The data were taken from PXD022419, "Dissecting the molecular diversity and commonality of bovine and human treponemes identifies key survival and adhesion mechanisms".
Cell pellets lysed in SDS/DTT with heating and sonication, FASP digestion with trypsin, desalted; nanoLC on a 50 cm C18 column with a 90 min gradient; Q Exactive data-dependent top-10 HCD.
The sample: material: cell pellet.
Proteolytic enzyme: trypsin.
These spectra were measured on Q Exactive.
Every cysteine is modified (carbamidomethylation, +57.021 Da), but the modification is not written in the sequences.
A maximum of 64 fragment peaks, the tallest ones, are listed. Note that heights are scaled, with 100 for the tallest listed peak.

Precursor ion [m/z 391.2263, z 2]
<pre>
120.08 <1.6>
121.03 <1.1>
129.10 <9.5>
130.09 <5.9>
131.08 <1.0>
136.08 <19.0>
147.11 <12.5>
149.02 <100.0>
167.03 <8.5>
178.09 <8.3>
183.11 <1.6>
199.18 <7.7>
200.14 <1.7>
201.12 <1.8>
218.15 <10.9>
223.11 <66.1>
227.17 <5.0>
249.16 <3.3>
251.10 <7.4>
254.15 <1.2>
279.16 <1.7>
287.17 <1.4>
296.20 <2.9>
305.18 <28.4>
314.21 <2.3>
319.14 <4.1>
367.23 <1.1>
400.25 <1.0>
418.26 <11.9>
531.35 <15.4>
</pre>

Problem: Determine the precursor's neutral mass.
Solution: From (m/z − 1.00728) × 2 we get 780.438 Da.

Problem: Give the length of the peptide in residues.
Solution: It contains 7 residues.

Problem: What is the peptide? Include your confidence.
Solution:
  SYIISAK, probability 99%

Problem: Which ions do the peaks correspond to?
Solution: 223.11 a2, 305.18 y3, 136.08 Y immonium, 531.35 y5, 147.11 y1, 418.26 y4, 218.15 y2, 129.10 y1-H2O, 199.18 internal II-CO, 251.10 b2, 130.09 y1-NH3, 227.17 internal II, 296.20 internal IIS-H2O, 314.21 internal IIS, 201.12 y2-NH3, 200.14 y2-H2O, 287.17 y3-H2O, 400.25 y4-H2O